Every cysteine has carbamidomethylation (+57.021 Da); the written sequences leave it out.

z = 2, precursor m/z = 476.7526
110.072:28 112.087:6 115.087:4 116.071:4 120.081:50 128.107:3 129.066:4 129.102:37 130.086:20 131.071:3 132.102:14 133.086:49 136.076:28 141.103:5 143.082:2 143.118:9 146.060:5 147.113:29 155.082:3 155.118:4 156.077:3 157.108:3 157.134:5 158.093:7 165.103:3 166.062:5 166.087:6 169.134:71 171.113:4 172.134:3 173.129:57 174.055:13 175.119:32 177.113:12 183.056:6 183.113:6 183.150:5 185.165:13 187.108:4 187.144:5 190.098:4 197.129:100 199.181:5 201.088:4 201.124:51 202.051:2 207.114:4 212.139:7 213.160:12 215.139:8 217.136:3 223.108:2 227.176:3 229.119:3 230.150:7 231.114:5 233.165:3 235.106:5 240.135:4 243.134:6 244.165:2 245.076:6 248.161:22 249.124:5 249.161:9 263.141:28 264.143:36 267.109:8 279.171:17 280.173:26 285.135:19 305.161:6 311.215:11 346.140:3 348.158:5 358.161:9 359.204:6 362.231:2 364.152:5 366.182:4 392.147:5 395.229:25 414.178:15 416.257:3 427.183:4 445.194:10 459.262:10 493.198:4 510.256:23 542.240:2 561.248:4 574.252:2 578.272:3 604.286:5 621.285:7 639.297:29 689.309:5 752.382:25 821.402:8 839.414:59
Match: ISIEDFTK
Conf.: secure, 99%
Other contenders: none close
Elemental formula: C43H69N9O15
Mass error: -0.7 ppm
Share of listed intensity explained: 38%
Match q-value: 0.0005
Precursor neutral mass: 951.491 Da
Peptide ends: one end was not made by the enzyme
Peak identities: y1 +K at 147.113, y2 +T at 248.161, y3 +F at 395.229, y4 +D at 510.256, y5 +E at 639.297, y6 +I at 752.382, y7 +S at 839.414, b2 +IS at 201.124, y1-H2O at 129.102, y1-NH3 at 130.086, y2-H2O at 230.150, y5-H2O at 621.285, y7-H2O at 821.402, b2-H2O at 183.113, a2 at 173.129, int DFT-H2O at 346.140, int IED at 358.161, int DFT at 364.152, int EDF at 392.147, int SIED at 445.194, F immonium at 120.081

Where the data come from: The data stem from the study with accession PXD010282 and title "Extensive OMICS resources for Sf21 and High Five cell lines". Organisms in this study: Spodoptera frugiperda and Trichoplusia ni. Sample conditions: strain: Sf21; material: cells; extract: tryptic peptides, high pH reversed-phase prefractionated; method: MaxQuant Andromeda peak list, HCD FTMS. Digested with trypsin. Fragment peaks have been charge-reduced to 1+ wherever their charge could be determined.